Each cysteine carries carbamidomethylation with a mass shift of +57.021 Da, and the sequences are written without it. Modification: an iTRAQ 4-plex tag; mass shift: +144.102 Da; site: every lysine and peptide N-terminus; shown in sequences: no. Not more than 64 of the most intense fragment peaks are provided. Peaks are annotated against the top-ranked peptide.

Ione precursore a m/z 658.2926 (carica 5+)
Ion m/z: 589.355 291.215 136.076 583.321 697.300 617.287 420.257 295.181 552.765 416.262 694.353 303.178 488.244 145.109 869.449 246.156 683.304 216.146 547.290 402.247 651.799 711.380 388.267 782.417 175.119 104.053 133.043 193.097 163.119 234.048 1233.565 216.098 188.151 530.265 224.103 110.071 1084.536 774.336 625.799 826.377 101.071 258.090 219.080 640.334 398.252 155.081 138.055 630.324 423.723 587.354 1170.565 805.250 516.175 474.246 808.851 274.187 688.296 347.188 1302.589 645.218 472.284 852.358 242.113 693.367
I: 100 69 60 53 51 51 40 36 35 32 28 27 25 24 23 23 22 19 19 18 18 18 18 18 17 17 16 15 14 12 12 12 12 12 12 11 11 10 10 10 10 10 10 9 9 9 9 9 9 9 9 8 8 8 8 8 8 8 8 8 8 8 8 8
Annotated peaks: {"y1 +K": 291.215, "y2 +E": 420.257, "y3 +Y": 583.321, "y4 +Q": 711.380, "y5 +A": 782.417, "y6 +S": 869.449, "y8 +SQ": 1084.536, "b3 +GKD": 589.355, "b3++": 295.181, "b5++ +PC": 423.723, "b6++ +E": 488.244, "b7++ +E": 552.765, "b8 +E": 1233.565, "b8++": 617.287, "b9++ +C": 697.300, "b11++ +PG": 774.336, "y1-NH3": 274.187, "y2-H2O": 402.247, "y4-H2O": 693.367, "y4-NH3": 694.353, "y4-H2O++": 347.188, "b9-H2O++": 688.296, "b12-H2O++": 808.851, "b13-H2O++": 852.358, "internal PG": 155.081, "internal SQ": 216.098, "internal SM": 219.080, "internal PGS-H2O": 224.103, "internal PGS": 242.113, "internal PC": 258.090, "internal PCEE": 516.175, "internal PCEEE": 645.218, "internal PCEEEC": 805.250, "imm(Q)": 101.071, "imm(M)": 104.053, "imm(C(cam))": 133.043, "imm(Y)": 136.076, "whole tag": 145.109}
Likeliest peptide: GKDPCEEECPGSSMGYMSQSAQYEK
Match confidence: very strong, 99%
PTMs: only the fixed ones; Theoretical neutral mass: 3286.4252 Da; Precursor mass error: +0.4 ppm; Explained intensity: 70%; Measured neutral mass: 3286.427 Da; Stretches of unproven order: G1-D3, P4-C5, P10-G11, S12-M17, S18-Q19

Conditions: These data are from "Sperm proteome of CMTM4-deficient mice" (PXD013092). Species sampled: Mus musculus. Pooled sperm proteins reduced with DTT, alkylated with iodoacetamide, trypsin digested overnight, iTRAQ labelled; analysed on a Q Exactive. Conditions of this sample: material: sperm; itraq mix: Cmtm4 knockout and wild type. The digestion used trypsin. Instrument = Q Exactive.